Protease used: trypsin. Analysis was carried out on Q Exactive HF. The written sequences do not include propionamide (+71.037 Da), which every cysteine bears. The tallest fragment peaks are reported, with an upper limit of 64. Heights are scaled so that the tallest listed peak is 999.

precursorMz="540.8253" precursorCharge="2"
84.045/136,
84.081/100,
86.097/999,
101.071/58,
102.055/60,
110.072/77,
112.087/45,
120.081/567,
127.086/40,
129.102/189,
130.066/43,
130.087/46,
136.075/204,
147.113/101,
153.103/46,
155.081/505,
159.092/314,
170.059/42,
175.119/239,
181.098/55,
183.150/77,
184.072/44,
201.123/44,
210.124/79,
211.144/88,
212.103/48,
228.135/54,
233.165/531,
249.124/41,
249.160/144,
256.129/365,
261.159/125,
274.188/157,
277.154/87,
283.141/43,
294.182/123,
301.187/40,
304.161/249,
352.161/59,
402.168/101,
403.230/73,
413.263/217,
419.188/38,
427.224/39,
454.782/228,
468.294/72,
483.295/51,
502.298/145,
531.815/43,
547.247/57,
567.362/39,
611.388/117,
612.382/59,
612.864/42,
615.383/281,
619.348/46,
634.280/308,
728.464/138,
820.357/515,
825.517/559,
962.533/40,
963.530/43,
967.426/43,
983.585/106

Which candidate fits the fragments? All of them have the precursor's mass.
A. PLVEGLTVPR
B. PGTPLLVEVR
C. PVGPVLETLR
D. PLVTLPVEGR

It's B: PGTPLLVEVR. Match counts for b and y ions: 3 for A, 11 for B, 2 for C and 3 for D.

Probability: 99%
Matched peaks: immonium E-H2O at 84.045, immonium L/I at 86.097, immonium E at 102.055, immonium R-NH3 at 112.087, a2 at 127.086, b2 at 155.081, y1 at 175.119, internal-PL-CO at 183.150, internal-PL at 211.144, a3 at 228.135, b3 at 256.129, y2 at 274.188, y3 at 403.230, y7(2+) at 413.263, y8-H2O(2+) at 454.782, y9-H2O(2+) at 483.295, y4 at 502.298, parent-H2O(2+) at 531.815, y5 at 615.383, y6 at 728.464, y7 at 825.517, y9 at 983.585